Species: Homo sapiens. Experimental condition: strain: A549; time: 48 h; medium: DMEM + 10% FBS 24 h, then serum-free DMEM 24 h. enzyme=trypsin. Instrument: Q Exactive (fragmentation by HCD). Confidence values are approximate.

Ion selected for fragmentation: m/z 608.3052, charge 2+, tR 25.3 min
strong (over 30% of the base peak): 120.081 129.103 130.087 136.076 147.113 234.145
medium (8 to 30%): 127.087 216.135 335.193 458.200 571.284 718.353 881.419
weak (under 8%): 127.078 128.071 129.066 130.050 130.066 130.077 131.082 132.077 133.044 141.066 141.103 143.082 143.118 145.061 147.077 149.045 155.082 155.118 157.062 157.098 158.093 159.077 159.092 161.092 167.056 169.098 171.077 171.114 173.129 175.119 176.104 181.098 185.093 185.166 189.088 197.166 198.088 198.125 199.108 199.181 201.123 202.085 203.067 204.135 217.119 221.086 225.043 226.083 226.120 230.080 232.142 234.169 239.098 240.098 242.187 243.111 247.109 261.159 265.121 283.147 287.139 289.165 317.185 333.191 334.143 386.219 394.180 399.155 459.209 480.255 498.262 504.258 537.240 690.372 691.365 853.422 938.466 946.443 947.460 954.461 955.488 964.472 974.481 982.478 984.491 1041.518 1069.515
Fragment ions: y1 (147.113), y2 (234.145), y3 (335.193), y4 (498.262), b3 (458.200), b4 (571.284), b5 (718.353), b6 (881.419), y1-18 (129.103), y1-17 (130.087), y2-18 (216.135), y2-17 (217.119), y3-18 (317.185), a6 (853.422), internal-TS-28 (161.092), internal-TS-18 (171.077), internal-TS (189.088), internal-IF (261.159), Imm-F (120.081), Imm-Y (136.076)
First choice: (+57.02)-REDIFYTSK
ID confidence: weak
Alternatives: RE(+57.02)DIFYTSK - very weak; RED(+57.02)IFYTSK - very weak
Localization is not certain.